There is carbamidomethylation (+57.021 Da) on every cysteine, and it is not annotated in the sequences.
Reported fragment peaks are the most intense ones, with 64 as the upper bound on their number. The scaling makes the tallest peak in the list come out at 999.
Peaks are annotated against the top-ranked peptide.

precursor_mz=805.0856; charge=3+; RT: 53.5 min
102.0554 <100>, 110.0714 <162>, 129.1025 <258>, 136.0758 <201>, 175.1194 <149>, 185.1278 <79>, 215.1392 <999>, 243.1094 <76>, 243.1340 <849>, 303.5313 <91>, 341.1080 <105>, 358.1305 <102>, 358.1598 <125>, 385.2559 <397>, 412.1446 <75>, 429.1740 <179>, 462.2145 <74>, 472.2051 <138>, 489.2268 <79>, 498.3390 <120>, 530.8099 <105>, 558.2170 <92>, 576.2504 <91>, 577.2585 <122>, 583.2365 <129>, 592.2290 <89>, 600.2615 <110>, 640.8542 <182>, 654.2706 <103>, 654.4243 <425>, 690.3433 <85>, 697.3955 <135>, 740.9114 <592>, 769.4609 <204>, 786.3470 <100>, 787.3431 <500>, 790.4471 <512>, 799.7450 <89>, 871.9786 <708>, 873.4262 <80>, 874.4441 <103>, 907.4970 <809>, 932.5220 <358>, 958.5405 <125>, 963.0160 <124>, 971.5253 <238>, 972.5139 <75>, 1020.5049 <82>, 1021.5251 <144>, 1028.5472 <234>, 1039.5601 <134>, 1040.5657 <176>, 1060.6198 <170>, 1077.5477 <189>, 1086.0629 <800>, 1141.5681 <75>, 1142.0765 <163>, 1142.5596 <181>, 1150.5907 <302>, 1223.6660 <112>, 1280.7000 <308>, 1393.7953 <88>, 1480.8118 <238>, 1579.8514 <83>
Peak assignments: {"y1": 175.12, "y3": 385.26, "y4": 498.34, "y6": 654.42, "y7": 769.46, "y8": 932.52, "y9": 1060.62, "y9++": 530.81, "y10": 1223.67, "y11": 1280.70, "y11++": 640.85, "y12": 1393.80, "y12++": 697.40, "y13": 1480.81, "y13++": 740.91, "y14++": 790.45, "y15++": 871.98, "y16++": 907.50, "y17++": 971.53, "y18++": 1028.55, "y19++": 1086.06, "y20++": 1150.59, "b2": 243.13, "b3": 358.16, "b4": 472.21, "b5": 600.26, "y17-NH3++": 963.02, "y19-NH3++": 1077.55, "y20-H2O++": 1141.57, "y20-NH3++": 1142.08, "b5-NH3": 583.24, "b6-NH3": 654.27, "a2": 215.14, "int(NQ)": 243.11, "int(DNQA)": 429.17, "imm(E)": 102.06, "imm(Y)": 136.08}
Ranked matches: {"IEDNQAYVSLGYKYDGVIPLR": 0.99}
Formula: C110H169N27O34
Monoisotopic mass: 2412.2325 Da
Error: +1.0 ppm
Bond coverage: 18 of 20
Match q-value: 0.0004

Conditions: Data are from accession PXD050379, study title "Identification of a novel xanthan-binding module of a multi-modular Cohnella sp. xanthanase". The sample is from Cohnella sp. A xanthan-degrading Cohnella sp. isolate from spoiled food thickener was grown on LB, glucose mineral medium or xanthan mineral medium. Culture supernatant secretomes (three biological replicates per medium) were compared by label-free proteomics to find xanthan-induced enzymes, leading to the xanthanase CspXan9 and its novel CBM66 xanthan-binding module. The sample: strain: 56 VKM B-36720; genome: JAZDQE000000000; material: culture supernatant (secretome); extract: in-gel tryptic digest. enzyme=trypsin. Instrument: Q Exactive HF (fragmentation by HCD).